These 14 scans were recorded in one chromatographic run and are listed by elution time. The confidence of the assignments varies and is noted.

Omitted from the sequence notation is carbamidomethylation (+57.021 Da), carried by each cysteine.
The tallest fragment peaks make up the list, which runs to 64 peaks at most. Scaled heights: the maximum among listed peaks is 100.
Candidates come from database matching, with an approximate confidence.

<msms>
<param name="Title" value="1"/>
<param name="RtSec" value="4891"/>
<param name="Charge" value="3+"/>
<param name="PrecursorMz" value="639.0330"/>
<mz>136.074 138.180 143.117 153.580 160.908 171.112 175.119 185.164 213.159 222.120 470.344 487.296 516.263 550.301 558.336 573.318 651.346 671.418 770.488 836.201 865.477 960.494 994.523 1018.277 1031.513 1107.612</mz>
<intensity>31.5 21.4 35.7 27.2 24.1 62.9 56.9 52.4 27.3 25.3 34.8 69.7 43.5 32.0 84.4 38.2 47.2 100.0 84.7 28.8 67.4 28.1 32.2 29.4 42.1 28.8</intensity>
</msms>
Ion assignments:
m/z 175.119: y1
m/z 487.296: y5
m/z 558.336: y6
m/z 671.418: y7
m/z 770.488: y8
m/z 960.494: b8
m/z 1031.513: b9
m/z 516.263: b9²⁺
m/z 143.117: internal GL-CO
m/z 171.112: internal GL
m/z 185.164: internal IV-CO
m/z 213.159: internal IV
Call: KLRDGQFDAIVLAAAGLR with an M+1 precursor
Assignment confidence: 90%
Calculated mass: 1913.0847 Da
Bonds covered: 7 of 17
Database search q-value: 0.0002
Protein's organism: Nitrospira moscoviensis

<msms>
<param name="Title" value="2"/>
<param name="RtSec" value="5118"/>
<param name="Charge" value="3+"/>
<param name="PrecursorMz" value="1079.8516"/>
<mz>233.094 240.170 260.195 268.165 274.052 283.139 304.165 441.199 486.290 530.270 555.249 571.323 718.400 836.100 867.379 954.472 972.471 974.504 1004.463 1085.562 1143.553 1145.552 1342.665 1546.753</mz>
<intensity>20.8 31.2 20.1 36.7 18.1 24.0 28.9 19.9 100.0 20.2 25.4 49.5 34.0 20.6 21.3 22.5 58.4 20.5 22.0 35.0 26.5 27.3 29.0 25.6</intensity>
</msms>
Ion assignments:
m/z 260.195: y2
m/z 486.290: y4
m/z 972.471: y8
m/z 1085.562: y9
m/z 1143.553: y22²⁺
m/z 233.094: b2
m/z 954.472: y8-H2O
m/z 268.165: internal PGI
m/z 283.139: internal PGQ
m/z 304.165: internal GFV
m/z 555.249: internal PGQGSQ
m/z 571.323: internal PGIGFV
Call: MTPGIGFVFPGQGSQSVGM[+15.9949]GQALYEGHPELK with an M+2 precursor
Assignment confidence: 55%
Close rivals: other 45%

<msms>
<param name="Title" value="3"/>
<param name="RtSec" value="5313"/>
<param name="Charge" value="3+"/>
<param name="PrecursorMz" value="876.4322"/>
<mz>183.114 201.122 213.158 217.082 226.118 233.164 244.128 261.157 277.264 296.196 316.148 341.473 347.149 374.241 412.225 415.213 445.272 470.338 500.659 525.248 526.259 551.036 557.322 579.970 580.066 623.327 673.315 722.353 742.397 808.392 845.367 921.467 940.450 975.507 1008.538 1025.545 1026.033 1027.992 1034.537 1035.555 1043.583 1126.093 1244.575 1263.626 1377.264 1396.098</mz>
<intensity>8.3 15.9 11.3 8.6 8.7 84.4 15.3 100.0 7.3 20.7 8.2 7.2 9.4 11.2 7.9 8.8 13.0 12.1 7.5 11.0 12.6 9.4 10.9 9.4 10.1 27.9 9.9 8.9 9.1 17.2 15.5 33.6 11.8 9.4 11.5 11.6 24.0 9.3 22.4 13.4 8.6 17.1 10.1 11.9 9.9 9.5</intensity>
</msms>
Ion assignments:
m/z 673.315: y5
m/z 845.367: y7
m/z 201.122: b2
m/z 808.392: b8
m/z 921.467: b9
m/z 183.114: b2-H2O
Call: ISHGLNADILVLSGGVSM[+15.9949]GDYDFTK with an M+2 precursor
Assignment confidence: 60%
Close rivals: other 40%

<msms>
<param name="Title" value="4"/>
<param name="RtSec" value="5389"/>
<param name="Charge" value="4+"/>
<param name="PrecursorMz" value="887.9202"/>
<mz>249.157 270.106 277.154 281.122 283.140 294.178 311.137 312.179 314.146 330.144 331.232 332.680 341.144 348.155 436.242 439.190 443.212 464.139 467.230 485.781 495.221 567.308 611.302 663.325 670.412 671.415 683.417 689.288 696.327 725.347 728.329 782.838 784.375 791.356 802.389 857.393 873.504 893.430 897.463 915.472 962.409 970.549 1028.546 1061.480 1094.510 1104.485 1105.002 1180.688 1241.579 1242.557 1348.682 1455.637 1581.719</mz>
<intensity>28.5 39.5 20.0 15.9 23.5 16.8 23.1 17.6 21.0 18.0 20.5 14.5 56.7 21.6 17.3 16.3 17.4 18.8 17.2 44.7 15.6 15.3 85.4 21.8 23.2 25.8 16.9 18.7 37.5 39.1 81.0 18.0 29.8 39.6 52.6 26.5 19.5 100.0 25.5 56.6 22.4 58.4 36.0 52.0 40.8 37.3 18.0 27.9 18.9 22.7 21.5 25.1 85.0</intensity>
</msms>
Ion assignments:
m/z 312.179: y2
m/z 443.212: y3
m/z 611.302: y5
m/z 725.347: y6
m/z 893.430: y8
m/z 1094.510: y10
m/z 1241.579: y11
m/z 1581.719: y14
m/z 791.356: y14²⁺
m/z 802.389: b8
m/z 915.472: b9
m/z 1028.546: b10
m/z 782.838: y14-NH3²⁺
m/z 784.375: b8-H2O
m/z 897.463: b9-H2O
m/z 283.140: internal NPA
m/z 314.146: internal AQN
m/z 330.144: internal PSY-H2O
m/z 341.144: internal PDQ
m/z 348.155: internal PSY
m/z 495.221: internal PSYF
m/z 689.288: internal PDQFSN
Call: GSIKEAESILAQNPSYFMPDQFSNPANPAMHR with an M+1 precursor
Assignment confidence: 85%
Close rivals: other 15%
Calculated mass: 3546.6660 Da
Bonds covered: 11 of 31
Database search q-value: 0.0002
Protein's organism: Nitrospira moscoviensis

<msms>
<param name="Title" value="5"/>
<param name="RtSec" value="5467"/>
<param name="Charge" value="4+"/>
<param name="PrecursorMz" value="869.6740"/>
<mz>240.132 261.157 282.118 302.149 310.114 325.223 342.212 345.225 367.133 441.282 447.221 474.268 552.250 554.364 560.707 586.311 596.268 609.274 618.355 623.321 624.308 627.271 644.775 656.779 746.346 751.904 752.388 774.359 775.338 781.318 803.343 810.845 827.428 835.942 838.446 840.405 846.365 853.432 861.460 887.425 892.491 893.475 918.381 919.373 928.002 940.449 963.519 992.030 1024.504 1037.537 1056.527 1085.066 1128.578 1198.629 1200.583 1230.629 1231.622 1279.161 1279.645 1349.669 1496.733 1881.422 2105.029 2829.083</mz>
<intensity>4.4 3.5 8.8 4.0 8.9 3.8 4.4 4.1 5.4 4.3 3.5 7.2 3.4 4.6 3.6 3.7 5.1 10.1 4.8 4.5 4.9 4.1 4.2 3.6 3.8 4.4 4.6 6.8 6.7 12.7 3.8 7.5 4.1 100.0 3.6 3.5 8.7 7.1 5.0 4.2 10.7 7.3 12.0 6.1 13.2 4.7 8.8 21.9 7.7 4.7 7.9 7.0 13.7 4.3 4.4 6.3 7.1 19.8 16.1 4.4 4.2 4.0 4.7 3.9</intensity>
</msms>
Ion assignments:
m/z 345.225: y3
m/z 474.268: y4
m/z 751.904: y13²⁺
m/z 835.942: y15²⁺
m/z 892.491: y16²⁺
m/z 928.002: y17²⁺
m/z 963.519: y18²⁺
m/z 992.030: y19²⁺
m/z 1085.066: y20²⁺
m/z 1128.578: y21²⁺
m/z 1230.629: y23²⁺
m/z 1279.161: y24²⁺
m/z 310.114: b3
m/z 367.133: b4
m/z 781.318: b9
m/z 918.381: b10
m/z 775.338: b16²⁺
m/z 810.845: b17²⁺
m/z 846.365: b18²⁺
m/z 827.428: y7-NH3
m/z 1200.583: y10-NH3
m/z 644.775: b14-H2O²⁺
m/z 282.118: a3
m/z 240.132: internal PAA
m/z 302.149: internal PGF
Call: N[+0.9840]GHGGGTAQHPGFSWGAAIPAAITPEFVRDEVAR with an M+1 precursor
Assignment confidence: 90%
Calculated mass: 3473.6865 Da
Bonds covered: 15 of 33
Protein's organism: Nitrospira moscoviensis

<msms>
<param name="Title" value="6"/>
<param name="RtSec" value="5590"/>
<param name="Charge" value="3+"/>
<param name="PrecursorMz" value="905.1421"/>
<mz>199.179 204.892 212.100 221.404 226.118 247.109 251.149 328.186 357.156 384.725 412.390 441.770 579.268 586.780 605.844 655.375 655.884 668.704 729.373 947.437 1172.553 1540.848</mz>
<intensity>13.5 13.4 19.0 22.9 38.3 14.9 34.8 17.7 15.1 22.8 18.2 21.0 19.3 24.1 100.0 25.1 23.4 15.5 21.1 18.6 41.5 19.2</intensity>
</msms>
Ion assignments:
m/z 729.373: y7
m/z 947.437: y9
m/z 1172.553: y11
m/z 586.780: y11²⁺
m/z 251.149: b2
m/z 655.375: b6
m/z 328.186: b6²⁺
m/z 384.725: b7²⁺
m/z 605.844: b11²⁺
m/z 226.118: internal PQ
m/z 357.156: internal MPQ
Call: HLGPIHLLLTDVVMPQMSGPEVAEK with an M+2 precursor
Assignment confidence: 90%
Calculated mass: 2710.4186 Da
Bonds covered: 7 of 24
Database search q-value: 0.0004
Protein's organism: Nitrospira moscoviensis

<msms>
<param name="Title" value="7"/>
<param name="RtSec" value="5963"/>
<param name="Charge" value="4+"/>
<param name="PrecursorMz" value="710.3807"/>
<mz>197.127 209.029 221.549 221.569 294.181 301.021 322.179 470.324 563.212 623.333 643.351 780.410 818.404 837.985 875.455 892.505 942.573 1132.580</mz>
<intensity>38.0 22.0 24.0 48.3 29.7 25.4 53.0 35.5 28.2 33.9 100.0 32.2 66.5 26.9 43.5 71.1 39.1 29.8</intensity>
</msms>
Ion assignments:
m/z 294.181: y2
m/z 197.127: y3²⁺
m/z 1132.580: y9
m/z 818.404: y14²⁺
m/z 623.333: b6
m/z 892.505: b9
Call: AAFPHVGVLPVIGDVTMPERVEEVFK with an M+2 precursor
Assignment confidence: 60%
Close rivals: other 40%

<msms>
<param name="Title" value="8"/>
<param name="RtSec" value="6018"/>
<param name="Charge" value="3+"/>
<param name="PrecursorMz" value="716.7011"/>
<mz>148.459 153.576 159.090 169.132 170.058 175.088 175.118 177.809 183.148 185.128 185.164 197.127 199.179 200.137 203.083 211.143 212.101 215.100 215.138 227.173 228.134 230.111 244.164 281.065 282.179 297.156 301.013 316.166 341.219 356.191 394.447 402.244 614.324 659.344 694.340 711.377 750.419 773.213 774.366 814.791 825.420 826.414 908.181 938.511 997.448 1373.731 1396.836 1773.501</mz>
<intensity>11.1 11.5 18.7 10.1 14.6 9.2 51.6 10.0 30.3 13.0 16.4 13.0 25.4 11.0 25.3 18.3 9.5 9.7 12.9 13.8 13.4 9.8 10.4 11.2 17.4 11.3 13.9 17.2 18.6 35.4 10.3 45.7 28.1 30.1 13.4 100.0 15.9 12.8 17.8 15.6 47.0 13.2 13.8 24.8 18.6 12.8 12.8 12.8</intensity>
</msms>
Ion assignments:
m/z 175.118: y1
m/z 402.244: y4
m/z 614.324: y6
m/z 711.377: y7
m/z 356.191: y7²⁺
m/z 825.420: y8
m/z 938.511: y9
m/z 203.083: b2
m/z 316.166: b3
m/z 997.448: b9
m/z 694.340: y7-NH3
m/z 175.088: a2
m/z 185.128: internal AL
m/z 199.179: internal II-CO
m/z 200.137: internal QV-CO
m/z 212.101: internal NP
m/z 227.173: internal II
m/z 228.134: internal QV
m/z 341.219: internal QVI
Call: MALEYGFGQVIINPPDIGGR with an M+1 precursor
Assignment confidence: 90%
Calculated mass: 2146.0881 Da
Bonds covered: 9 of 19
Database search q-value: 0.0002
Protein's organism: Nitrospira moscoviensis

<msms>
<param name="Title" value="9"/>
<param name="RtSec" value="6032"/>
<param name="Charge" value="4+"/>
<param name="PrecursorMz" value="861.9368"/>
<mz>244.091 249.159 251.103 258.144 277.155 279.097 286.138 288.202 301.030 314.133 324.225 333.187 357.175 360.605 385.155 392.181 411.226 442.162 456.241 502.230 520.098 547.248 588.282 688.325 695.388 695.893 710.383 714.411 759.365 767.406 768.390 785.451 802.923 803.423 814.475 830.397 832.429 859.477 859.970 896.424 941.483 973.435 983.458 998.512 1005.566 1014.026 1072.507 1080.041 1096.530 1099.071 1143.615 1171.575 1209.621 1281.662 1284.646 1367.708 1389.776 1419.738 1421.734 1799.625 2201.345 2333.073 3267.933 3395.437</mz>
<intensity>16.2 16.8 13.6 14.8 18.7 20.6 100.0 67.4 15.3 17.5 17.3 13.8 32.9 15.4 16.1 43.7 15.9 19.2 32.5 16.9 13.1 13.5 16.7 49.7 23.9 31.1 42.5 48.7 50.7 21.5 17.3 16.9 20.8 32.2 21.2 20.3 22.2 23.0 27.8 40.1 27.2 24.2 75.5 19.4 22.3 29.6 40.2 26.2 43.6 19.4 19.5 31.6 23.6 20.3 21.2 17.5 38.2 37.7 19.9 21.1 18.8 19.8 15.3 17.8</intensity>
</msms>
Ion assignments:
m/z 688.325: y6
m/z 759.365: y7
m/z 896.424: y8
m/z 983.458: y9
m/z 1096.530: y10
m/z 1209.621: y11
m/z 1419.738: y13
m/z 710.383: y13²⁺
m/z 767.406: y14²⁺
m/z 802.923: y15²⁺
m/z 859.477: y16²⁺
m/z 998.512: y18²⁺
m/z 1080.041: y19²⁺
m/z 588.282: b5
m/z 973.435: b9
m/z 1072.507: b10
m/z 1171.575: b11
m/z 1284.646: b12
m/z 286.138: internal ADV
m/z 314.133: internal PES
m/z 324.225: internal PLL
m/z 392.181: internal LYD
m/z 442.162: internal YDY
m/z 803.423: y15²⁺ 13C
Call: GKECLAQADVVLYDYLANPLLLSHAPESAER with an M+2 precursor
Assignment confidence: 99%
Calculated mass: 3441.7239 Da
Bonds covered: 16 of 30
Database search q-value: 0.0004
Protein's organism: Nitrospira moscoviensis

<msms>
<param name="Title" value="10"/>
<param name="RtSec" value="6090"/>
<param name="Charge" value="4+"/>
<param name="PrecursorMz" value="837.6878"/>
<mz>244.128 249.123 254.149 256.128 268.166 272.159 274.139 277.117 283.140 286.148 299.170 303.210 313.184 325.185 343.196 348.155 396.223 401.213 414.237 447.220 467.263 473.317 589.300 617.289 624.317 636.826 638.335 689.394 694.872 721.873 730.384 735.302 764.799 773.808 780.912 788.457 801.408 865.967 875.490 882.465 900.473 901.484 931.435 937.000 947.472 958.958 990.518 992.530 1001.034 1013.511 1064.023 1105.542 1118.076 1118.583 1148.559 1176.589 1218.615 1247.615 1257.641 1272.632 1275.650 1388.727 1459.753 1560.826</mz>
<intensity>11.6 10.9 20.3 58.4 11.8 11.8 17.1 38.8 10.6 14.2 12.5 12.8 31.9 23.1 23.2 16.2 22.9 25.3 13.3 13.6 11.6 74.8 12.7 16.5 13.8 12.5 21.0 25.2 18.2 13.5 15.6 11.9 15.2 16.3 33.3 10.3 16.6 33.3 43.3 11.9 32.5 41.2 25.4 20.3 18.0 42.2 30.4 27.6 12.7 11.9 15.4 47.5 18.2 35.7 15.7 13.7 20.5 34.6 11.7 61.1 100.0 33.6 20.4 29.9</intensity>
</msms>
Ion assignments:
m/z 303.210: y2
m/z 473.317: y4
m/z 689.394: y6
m/z 788.457: y7
m/z 875.490: y8
m/z 990.518: y9
m/z 1105.542: y10
m/z 1218.615: y11
m/z 1275.650: y12
m/z 638.335: y12²⁺
m/z 1388.727: y13
m/z 694.872: y13²⁺
m/z 1459.753: y14
m/z 730.384: y14²⁺
m/z 1560.826: y15
m/z 780.912: y15²⁺
m/z 865.967: y17²⁺
m/z 901.484: y18²⁺
m/z 937.000: y19²⁺
m/z 1001.034: y20²⁺
m/z 801.408: b8
m/z 401.213: b8²⁺
m/z 900.473: b9
m/z 1176.589: b11
m/z 1247.615: b12
m/z 624.317: b12²⁺
m/z 1257.641: y12-H2O
m/z 721.873: y14-NH3²⁺
m/z 992.530: y20-NH3²⁺
m/z 882.465: b9-H2O
m/z 244.128: internal SGV
m/z 249.123: internal FE-CO
m/z 254.149: internal GIT-H2O
m/z 272.159: internal GIT
m/z 277.117: internal FE
m/z 299.170: internal AVQ
m/z 313.184: internal AAGI
m/z 343.196: internal AGIT
m/z 348.155: internal FEA
m/z 447.220: internal VFEA
Call: VKSNLDSGVFEAVQAAGITALGLDDSVTDGIRK with an M+1 precursor
Assignment confidence: 98%
Calculated mass: 3345.7416 Da
Bonds covered: 20 of 32
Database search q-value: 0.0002
Protein's organism: Nitrospira moscoviensis

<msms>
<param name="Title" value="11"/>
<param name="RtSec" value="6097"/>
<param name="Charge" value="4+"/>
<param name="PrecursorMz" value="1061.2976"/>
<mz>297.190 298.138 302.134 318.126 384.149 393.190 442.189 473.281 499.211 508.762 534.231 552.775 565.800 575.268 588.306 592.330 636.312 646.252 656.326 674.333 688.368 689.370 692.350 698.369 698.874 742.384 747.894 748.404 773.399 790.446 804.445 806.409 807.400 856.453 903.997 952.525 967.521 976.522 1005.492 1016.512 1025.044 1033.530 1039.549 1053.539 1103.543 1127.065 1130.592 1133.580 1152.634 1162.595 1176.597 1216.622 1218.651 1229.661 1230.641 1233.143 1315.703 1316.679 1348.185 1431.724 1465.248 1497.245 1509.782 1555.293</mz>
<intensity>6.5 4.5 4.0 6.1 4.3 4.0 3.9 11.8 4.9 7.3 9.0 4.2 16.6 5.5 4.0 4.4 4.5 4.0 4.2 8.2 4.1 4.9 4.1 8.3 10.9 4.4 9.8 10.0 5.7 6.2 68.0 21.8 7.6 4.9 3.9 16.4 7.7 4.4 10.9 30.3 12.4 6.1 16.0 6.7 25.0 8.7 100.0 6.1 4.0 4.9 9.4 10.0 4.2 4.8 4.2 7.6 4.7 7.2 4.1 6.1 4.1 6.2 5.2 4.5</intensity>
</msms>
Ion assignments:
m/z 393.190: y3
m/z 636.312: y6
m/z 806.409: y8
m/z 976.522: y10
m/z 1033.530: y11
m/z 1130.592: y12
m/z 565.800: y12²⁺
m/z 1229.661: y13
m/z 1316.679: y14
m/z 1431.724: y15
m/z 534.231: b4
m/z 592.330: b10²⁺
m/z 698.369: b12²⁺
m/z 747.894: b13²⁺
m/z 804.445: b14²⁺
m/z 967.521: b17²⁺
m/z 1025.044: b18²⁺
m/z 1053.539: b19²⁺
m/z 1127.065: b20²⁺
m/z 1176.597: b21²⁺
m/z 1233.143: b22²⁺
m/z 1348.185: b24²⁺
m/z 1555.293: b28²⁺
m/z 1016.512: y11-NH3
m/z 508.762: y11-NH3²⁺
m/z 689.370: b12-H2O²⁺
m/z 1497.245: b27-NH3²⁺
m/z 302.134: internal DSV
m/z 442.189: internal PTQD
m/z 499.211: internal PTQDG
m/z 698.874: b12²⁺ 13C
Call: FRDDLPAVIRPDVIPTQDGM[+15.9949]VITELDSVPGGIGLTAAMSR with an M+3 precursor
Assignment confidence: 99%
Calculated mass: 4238.1715 Da
Bonds covered: 21 of 39
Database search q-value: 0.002
Protein's organism: Nitrospira moscoviensis

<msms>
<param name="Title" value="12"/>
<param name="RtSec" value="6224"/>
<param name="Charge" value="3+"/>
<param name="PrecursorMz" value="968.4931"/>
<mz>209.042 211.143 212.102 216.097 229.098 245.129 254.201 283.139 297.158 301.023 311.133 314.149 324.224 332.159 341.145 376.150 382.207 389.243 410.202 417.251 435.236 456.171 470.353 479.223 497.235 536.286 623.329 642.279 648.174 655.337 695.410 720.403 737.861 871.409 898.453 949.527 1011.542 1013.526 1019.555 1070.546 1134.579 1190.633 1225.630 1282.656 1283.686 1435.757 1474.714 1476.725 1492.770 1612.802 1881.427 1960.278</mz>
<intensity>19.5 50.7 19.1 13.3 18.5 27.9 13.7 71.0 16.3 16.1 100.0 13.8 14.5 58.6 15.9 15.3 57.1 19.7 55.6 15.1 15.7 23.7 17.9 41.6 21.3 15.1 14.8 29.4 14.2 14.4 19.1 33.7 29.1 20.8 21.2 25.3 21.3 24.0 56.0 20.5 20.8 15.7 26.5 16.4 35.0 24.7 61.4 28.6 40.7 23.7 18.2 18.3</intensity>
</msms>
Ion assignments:
m/z 389.243: y3
m/z 720.403: y6
m/z 1019.555: y9
m/z 1134.579: y10
m/z 1474.714: y13
m/z 737.861: y13²⁺
m/z 695.410: b7
m/z 1070.546: b10
Call: AKPADLVIM[+15.9949]DILMPDQDGLESIMTLR with an M+2 precursor
Assignment confidence: 85%
Close rivals: other 15%
Calculated mass: 2900.4697 Da
Bonds covered: 7 of 25
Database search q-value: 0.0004
Protein's organism: Nitrospira moscoviensis

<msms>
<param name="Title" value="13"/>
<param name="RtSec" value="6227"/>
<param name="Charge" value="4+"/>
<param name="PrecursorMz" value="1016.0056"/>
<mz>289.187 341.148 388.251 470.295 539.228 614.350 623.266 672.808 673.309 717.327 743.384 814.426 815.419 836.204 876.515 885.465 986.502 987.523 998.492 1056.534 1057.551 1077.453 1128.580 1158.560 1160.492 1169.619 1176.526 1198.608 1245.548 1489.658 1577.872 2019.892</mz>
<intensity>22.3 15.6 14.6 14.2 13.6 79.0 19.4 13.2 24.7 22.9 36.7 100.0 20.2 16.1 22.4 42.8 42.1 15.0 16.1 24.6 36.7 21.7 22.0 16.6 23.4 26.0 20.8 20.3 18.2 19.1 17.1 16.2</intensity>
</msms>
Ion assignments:
m/z 289.187: y3
m/z 388.251: y4
m/z 614.350: y6
m/z 743.384: y7
m/z 814.426: y8
m/z 885.465: y9
m/z 986.502: y10
m/z 1057.551: y11
m/z 1128.580: y12
m/z 1077.453: b9
m/z 1176.526: b10
m/z 1245.548: b11-H2O
Call: YLDDPDQMVVSVAAPMSDAKLEALLTSAAATAAEPEVAAK with an M+1 precursor
Assignment confidence: 90%
Calculated mass: 4059.0068 Da
Bonds covered: 11 of 39
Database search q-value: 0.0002
Protein's organism: Nitrospira moscoviensis

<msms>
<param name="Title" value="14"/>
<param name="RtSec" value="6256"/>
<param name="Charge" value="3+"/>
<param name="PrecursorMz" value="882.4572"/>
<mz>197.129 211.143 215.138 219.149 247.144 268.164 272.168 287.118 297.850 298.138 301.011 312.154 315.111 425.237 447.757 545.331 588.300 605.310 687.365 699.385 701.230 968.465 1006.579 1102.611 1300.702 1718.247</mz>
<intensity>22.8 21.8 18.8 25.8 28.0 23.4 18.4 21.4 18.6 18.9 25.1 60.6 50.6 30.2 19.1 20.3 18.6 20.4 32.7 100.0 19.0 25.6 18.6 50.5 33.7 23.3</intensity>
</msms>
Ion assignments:
m/z 545.331: y5
m/z 1102.611: y10
m/z 1300.702: y12
m/z 699.385: y13²⁺
m/z 247.144: b2
m/z 219.149: a2
m/z 298.138: internal PEA
m/z 312.154: internal PVD
m/z 315.111: internal PGC
m/z 425.237: internal PVDI
m/z 588.300: internal PVDIY
m/z 687.365: internal PVDIYV
Call: FVPVDIYVPGCPPTPEALFDGILK with an M+1 precursor
Assignment confidence: 60%
Close rivals: other 40%

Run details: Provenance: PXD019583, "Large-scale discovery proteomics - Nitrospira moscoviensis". The sample is from Nitrospira moscoviensis. Conditions of this sample: run type: fraction series; strain: M-1; genome: NZ_CP011801.1; material: cells; medium: NOB mineral salts medium with nitrite; setting: membrane bioreactor, steady state; extract: soluble protein fraction, high pH reversed-phase fractionated; fraction: high pH fraction 7. Proteins were proteolysed with trypsin. Note that the instrument was Q Exactive.